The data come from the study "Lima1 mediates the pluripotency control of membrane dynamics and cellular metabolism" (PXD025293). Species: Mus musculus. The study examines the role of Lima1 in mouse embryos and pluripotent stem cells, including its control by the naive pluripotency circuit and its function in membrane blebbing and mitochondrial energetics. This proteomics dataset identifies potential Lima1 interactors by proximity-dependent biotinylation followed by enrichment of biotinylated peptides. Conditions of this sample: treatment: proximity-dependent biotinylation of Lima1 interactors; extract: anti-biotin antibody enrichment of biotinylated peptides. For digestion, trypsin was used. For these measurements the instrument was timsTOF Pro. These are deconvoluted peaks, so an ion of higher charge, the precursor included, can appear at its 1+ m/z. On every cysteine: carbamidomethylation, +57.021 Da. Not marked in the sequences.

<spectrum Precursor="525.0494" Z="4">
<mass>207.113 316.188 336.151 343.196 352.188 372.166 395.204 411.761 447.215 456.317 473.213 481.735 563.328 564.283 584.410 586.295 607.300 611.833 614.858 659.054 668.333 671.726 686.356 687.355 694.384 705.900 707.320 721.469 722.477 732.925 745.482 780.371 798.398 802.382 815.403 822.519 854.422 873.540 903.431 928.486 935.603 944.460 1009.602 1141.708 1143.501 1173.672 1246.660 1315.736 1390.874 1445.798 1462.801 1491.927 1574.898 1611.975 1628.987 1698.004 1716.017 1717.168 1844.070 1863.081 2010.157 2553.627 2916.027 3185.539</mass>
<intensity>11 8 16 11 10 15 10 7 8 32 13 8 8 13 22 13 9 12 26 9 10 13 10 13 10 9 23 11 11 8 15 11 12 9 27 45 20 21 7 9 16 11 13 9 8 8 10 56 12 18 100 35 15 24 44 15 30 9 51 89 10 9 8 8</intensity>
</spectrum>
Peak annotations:
a2 207.113
internal-TLT 316.188
internal-LTQ 343.196
internal-FSH 372.166
y7^2+ 411.761
y4 456.317
internal-FSHT 473.213
y5 584.410
b6 707.320
y6 721.469
b7-18 802.382
y7 822.519
b8-18 903.431
y8 935.603
y12 1390.874
y13 1491.927
y14-17 1611.975
y14 1628.987
y15-18 1698.004
y15 1716.017
y16 1863.081
y17 2010.157
ID: SFFSHTLTQILTHKPVLK
Probability correct: 0.99
Elemental formula: C99H157N25O25
Monoisotopic mass: 2096.1782 Da
Share of listed intensity explained: 42%
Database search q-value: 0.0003
Observed mass: 2096.168 Da